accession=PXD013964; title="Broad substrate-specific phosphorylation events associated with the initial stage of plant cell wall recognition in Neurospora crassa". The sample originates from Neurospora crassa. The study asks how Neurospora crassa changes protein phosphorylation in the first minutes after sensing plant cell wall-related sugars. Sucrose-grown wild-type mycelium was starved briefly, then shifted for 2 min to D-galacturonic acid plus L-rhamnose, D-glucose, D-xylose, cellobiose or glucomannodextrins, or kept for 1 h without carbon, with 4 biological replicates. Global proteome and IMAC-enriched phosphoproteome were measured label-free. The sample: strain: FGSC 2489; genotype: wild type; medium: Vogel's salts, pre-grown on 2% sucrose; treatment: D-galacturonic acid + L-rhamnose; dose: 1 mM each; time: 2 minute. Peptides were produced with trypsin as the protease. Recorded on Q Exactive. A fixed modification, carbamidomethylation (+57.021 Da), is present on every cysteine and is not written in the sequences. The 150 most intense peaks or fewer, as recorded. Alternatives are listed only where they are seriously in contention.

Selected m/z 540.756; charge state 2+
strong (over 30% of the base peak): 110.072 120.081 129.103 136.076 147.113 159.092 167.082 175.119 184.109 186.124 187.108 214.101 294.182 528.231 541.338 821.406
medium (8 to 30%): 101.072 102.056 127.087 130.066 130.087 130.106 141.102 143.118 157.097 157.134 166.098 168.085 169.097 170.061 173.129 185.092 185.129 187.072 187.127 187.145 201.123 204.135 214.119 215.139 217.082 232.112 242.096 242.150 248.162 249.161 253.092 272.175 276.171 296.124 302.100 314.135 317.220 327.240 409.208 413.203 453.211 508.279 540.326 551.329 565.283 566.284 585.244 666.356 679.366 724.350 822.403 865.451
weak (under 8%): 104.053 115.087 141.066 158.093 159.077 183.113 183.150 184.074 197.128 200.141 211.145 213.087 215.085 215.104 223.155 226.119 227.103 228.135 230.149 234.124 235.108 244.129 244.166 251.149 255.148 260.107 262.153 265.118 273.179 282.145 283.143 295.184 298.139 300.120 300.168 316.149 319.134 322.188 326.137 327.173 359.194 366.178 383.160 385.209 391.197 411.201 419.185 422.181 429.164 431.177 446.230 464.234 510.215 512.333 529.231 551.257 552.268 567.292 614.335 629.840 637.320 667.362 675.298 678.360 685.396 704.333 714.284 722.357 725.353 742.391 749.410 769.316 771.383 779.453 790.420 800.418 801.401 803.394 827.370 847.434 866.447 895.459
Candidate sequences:
* QMPSEVDFK | secure, 99%
PTMs: none
Elemental formula: C47H73N11O16S
Share of listed intensity explained: 25%
Bond coverage: 7 of 8
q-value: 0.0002
Source protein: P-type Na(+) transporter (ena-1, Q1K506)
Residues: 429-437
Organism: Neurospora crassa
Neutral mass: 1079.497 Da
Order taken from the database: Q1-M2
Peak annotations: 147.113 (y1); 294.182 (y2); 409.208 (y3); 508.279 (y4); 637.320 (y5); 724.350 (y6); 821.406 (y7); 411.201 (y7++); 260.107 (b2); 129.103 (y1-H2O); 130.087 (y1-NH3); 276.171 (y2-H2O); 391.197 (y3-H2O); 803.394 (y7-H2O); 242.096 (b2-H2O); 769.316 (b7-H2O); 101.072 (a1); 232.112 (a2); 102.056 (immonium E); 104.053 (immonium M); 120.081 (immonium F); 130.106 (y1-H2O iso1); 295.184 (y2 iso1); 725.353 (y6 iso1); 822.403 (y7 iso1)